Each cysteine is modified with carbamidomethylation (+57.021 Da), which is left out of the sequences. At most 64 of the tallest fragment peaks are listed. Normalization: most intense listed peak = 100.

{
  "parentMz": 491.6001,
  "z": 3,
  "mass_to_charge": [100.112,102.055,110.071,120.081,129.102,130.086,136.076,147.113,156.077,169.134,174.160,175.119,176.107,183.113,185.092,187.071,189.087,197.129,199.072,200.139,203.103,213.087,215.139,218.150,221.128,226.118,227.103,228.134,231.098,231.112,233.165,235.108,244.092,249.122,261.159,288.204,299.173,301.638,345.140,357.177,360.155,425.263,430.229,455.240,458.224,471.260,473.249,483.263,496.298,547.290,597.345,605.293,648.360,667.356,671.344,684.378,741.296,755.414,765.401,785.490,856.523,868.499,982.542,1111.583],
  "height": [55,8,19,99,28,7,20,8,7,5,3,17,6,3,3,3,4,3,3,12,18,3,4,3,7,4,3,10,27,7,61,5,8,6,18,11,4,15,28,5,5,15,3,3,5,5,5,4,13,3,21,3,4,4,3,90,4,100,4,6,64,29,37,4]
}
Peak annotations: 102.055 -> E immonium, 110.071 -> H immonium, 120.081 -> F immonium, 175.119 -> y1, 189.087 -> int. ST, 200.139 -> int. NL-CO, 203.103 -> int. TE-CO, 213.087 -> int. TE-H2O, 221.128 -> int. FT-CO, 228.134 -> int. NL, 231.098 -> int. TE, 231.112 -> int. FT-H2O, 233.165 -> a2, 244.092 -> int. EN, 249.122 -> int. FT, 261.159 -> b2, 288.204 -> y2, 299.173 -> y5++, 345.140 -> int. TEN, 357.177 -> int. ENL, 425.263 -> y3, 458.224 -> int. TENL, 483.263 -> y9-NH3++, 496.298 -> y4, 547.290 -> y10-H2O++, 597.345 -> y5, 605.293 -> b5, 667.356 -> y6-NH3, 671.344 -> y12-H2O++, 684.378 -> y6, 755.414 -> y7, 868.499 -> y8, 982.542 -> y9, 1111.583 -> y10
Candidate peptides:
* IFTENLASTAHLR	99%
Explained intensity: 71%; Bonds covered: 11 of 12; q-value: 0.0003; Measured neutral mass: 1471.778 Da

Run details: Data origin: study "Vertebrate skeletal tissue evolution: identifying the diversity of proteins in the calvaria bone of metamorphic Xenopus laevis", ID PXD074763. This sample is of Xenopus laevis origin. Sample conditions: material: calvaria bone (frontoparietal); time: stage NF60 (metamorphic tadpole). Enzyme used for proteolysis: trypsin. The data come from Q Exactive HF-X. The peak lists were processed by MaxQuant, which moves fragments of known charge to their 1+ m/z.